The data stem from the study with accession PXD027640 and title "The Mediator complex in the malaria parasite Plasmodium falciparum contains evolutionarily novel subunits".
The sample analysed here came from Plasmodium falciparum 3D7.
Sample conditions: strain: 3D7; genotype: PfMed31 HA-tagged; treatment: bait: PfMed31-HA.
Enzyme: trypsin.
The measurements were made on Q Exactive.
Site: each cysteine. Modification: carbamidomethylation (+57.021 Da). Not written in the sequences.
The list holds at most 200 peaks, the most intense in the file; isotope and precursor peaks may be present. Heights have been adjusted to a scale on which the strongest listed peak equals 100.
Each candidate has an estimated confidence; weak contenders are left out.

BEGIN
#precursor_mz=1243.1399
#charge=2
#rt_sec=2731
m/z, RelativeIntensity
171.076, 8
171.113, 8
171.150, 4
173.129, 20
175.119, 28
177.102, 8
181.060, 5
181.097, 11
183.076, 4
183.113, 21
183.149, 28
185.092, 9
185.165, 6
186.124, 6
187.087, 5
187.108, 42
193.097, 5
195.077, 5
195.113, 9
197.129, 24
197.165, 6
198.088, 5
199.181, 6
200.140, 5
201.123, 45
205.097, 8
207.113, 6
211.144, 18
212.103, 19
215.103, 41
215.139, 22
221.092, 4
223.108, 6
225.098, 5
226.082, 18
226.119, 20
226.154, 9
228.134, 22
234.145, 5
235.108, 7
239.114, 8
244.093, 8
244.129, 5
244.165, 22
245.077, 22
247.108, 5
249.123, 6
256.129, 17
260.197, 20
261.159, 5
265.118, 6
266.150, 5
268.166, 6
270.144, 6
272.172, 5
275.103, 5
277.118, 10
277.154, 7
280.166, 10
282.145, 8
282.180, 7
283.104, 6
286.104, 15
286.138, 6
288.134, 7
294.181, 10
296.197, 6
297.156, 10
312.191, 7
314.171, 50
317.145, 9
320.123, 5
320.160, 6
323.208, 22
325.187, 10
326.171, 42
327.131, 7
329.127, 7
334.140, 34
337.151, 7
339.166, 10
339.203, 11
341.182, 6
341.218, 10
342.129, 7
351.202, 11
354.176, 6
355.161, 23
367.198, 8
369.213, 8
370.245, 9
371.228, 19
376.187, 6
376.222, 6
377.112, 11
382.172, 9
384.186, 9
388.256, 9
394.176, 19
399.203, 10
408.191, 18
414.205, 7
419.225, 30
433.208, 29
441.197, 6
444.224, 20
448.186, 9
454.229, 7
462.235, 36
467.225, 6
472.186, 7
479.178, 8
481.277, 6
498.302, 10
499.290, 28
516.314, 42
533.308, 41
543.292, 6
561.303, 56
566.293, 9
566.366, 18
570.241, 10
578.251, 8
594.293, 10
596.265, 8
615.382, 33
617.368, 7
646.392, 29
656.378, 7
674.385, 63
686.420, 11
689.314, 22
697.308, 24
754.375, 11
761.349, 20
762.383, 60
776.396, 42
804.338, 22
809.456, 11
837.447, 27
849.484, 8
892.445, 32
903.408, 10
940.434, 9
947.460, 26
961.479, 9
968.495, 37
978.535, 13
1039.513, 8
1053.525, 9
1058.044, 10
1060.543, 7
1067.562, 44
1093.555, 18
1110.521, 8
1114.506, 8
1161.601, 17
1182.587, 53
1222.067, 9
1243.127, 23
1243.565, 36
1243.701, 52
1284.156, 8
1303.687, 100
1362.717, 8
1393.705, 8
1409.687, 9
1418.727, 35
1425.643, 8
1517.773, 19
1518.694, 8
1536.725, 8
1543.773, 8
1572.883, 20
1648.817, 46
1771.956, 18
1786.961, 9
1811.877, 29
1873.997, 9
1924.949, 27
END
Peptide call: KGFEVIYMVDPIDEYAVQQLK
Estimated probability: 0.99
Runners-up: none found
Modified residues: none; Calculated monoisotopic mass: 2484.2610 Da; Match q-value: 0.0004; Protein: Heat shock protein 90 (PF3D7_0708400, Q8IC05); Precursor neutral mass: 2484.265 Da
Assignments:
186.124 → b2
260.197 → y2
326.171 → internal DPI
334.140 → internal GFE
370.245 → y3-H2O
371.228 → y3-NH3
376.187 → internal FEV
376.222 → internal VIY
388.256 → y3
433.208 → internal GFEV
441.197 → internal DPID
444.224 → b4-H2O
462.235 → b4
479.178 → internal DEYA
498.302 → y4-H2O
499.290 → y4-NH3
516.314 → y4
533.308 → a5
543.292 → b5-H2O
561.303 → b5
615.382 → y5
646.392 → a6
656.378 → b6-H2O
674.385 → b6
686.420 → y6
689.314 → internal PIDEYA
754.375 → b13++
809.456 → a7
837.447 → b7
849.484 → y7
968.495 → b8
978.535 → y8
1067.562 → b9
1093.555 → y9
1182.587 → b10
1303.687 → y11
1418.727 → y12
1517.773 → y13
1648.817 → y14
1811.877 → y15
1924.949 → y16